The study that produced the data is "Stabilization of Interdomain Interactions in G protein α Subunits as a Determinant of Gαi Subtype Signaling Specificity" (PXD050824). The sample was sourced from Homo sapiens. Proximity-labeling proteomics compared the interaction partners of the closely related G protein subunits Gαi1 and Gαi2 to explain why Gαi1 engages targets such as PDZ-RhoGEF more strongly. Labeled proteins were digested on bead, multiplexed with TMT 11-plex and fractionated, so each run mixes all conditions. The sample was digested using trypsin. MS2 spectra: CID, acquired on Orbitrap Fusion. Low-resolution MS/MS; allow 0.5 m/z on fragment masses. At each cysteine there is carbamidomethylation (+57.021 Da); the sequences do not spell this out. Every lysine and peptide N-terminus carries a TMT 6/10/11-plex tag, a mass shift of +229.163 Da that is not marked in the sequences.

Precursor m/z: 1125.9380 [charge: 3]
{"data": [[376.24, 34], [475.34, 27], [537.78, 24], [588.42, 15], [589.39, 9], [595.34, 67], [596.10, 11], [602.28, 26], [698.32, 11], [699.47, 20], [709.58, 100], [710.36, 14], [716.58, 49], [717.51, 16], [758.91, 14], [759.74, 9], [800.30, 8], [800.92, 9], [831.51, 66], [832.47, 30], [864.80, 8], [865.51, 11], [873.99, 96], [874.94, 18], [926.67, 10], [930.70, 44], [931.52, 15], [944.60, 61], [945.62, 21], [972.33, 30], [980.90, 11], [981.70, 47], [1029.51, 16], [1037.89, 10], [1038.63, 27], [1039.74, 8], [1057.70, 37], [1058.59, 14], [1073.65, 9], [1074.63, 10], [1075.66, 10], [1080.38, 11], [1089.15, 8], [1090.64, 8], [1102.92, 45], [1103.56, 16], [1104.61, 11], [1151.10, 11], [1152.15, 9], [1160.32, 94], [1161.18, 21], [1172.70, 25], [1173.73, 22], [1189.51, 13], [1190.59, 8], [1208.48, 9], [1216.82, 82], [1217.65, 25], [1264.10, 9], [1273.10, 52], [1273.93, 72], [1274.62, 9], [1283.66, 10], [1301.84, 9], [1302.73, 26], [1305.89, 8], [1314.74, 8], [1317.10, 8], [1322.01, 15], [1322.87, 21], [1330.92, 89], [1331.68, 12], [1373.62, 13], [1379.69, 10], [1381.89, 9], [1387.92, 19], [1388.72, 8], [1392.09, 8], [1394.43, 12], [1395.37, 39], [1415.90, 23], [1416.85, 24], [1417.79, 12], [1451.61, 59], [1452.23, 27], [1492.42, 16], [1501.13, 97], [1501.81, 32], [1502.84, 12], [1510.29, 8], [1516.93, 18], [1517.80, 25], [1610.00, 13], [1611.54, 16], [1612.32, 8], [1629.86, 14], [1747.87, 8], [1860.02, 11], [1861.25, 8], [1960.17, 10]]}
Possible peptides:
* QEDKDDLDVTELTNEDLLDQLVK (firm, 99%)
Modifications: only the fixed ones
Precursor mass error: +0.3 ppm
Bonds covered: 16 of 22
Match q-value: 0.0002
Source protein: Lamina-associated polypeptide 2, isoform alpha (TMPO, P42166)
Protein positions: 104-126
Organism: Homo sapiens
Observed mass: 3374.792 Da
Annotated peaks:
y1	376.24
y2	475.34
y3	588.42
y4	716.58
y5	831.51
y6	944.60
y7	1057.70
y8	1172.70
y9	1301.84
y10	1415.90
y12	1629.86
y20^2	1387.92
b3	602.28
b5	1074.63
b5^2	537.78
b6	1189.51
b6^2	595.34
b7	1302.73
b8^2	709.58
b11^2	873.99
b13^2	980.90
b15^2	1102.92
b16^2	1160.32
b17^2	1216.82
b18^2	1273.10
b19^2	1330.92
b21^2	1451.61
b22^2	1501.13
y4-NH3	699.47
b11-H2O^2	864.80
b18-H2O^2	1264.10
y11^2 or b9^2	758.91
y14^2 or b12^2	930.70
y16^2 or b14^2	1037.89
y11 or b9	1516.93
y14 or b12	1860.02
y4 M+1	717.51
y5 M+1	832.47
y6 M+1	945.62
y7 M+1	1058.59
y8 M+1	1173.73
b6 M+1	1190.59
y10 M+1	1416.85